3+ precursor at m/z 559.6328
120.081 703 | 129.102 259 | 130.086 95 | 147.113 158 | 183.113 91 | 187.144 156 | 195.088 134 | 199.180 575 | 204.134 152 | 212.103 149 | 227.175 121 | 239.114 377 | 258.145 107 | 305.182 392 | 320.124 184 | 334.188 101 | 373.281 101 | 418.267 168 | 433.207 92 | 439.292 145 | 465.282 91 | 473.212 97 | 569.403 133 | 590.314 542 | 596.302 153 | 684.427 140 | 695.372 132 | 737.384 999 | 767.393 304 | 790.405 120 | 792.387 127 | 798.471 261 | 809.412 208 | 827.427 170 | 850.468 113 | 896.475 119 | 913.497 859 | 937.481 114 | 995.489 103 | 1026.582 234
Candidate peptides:
1. ENIKEVNIFD(+57.02)ITGK (0.90)
Theoretical neutral mass: 1675.8781 Da
Bonds covered: 7 of 13
From protein: T9SS sorting signal type C domain-containing protein (SAMN05444388_1341, A0A1M5WDX0)
Residues whose order the peaks leave open: E1-N7
Peak annotations:
- y1, 147.113
- y2, 204.134
- y3, 305.182
- y4, 418.267
- y5, 590.314
- y6, 737.384
- y7, 850.468
- b7, 827.427
- y1-H2O, 129.102
- y1-NH3, 130.086
- b5-H2O, 596.302
- b6-H2O, 695.372
- b7-H2O, 809.412
- internal-KE, 258.145
- internal-FD(+57.02), 320.124
- internal-IFD(+57.02), 433.207
- immonium F, 120.081

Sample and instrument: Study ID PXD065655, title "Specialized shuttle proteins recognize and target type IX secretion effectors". Species sampled: Flavobacterium johnsoniae. Sample details: strain: CJ1827 (streptomycin-resistant derivative of ATCC 17061); material: cell lysate; medium: Casitone Yeast Extract (CYE); extract: anti-GFP co-immunoprecipitation after DSSO cross-linking. Digestion was done with trypsin. Measured on Q Exactive Plus. Where isotope peaks gave a fragment's charge, it was converted to its singly charged m/z.